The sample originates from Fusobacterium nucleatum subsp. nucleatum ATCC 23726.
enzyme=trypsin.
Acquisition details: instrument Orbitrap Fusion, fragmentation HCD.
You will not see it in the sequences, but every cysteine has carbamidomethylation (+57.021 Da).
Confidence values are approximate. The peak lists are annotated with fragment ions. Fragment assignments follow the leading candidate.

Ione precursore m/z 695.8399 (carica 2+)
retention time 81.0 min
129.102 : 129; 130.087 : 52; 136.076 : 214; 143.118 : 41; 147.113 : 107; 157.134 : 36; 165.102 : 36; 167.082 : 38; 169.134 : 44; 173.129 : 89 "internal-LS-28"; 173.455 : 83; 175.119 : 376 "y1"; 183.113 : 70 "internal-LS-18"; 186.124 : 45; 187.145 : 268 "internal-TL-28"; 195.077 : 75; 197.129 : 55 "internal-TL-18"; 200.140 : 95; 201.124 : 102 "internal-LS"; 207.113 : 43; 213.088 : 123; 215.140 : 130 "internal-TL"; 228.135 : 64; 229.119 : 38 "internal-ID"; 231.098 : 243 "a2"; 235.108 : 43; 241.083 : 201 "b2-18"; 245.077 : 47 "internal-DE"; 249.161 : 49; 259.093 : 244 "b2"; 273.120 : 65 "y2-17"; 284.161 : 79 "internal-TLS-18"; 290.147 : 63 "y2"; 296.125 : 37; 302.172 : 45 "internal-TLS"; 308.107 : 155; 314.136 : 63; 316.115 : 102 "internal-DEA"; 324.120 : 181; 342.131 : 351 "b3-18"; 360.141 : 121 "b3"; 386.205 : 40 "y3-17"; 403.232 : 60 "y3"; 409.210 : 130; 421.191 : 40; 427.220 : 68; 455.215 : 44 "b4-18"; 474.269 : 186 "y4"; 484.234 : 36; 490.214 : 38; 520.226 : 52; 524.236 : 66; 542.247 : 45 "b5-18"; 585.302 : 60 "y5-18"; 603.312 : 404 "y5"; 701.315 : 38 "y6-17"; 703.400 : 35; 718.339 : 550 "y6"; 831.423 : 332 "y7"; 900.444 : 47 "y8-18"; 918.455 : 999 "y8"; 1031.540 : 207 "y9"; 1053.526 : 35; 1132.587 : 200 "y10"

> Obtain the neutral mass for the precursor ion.
Applying (m/z − 1.00728) × 2 yields 1389.665 Da.

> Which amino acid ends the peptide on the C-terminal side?
R = arginine.

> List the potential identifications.
EETLSIDEALDR - secure, 99%

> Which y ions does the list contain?
y1, y2, y3, y4, y5, y6, y7, y8, y9 and y10.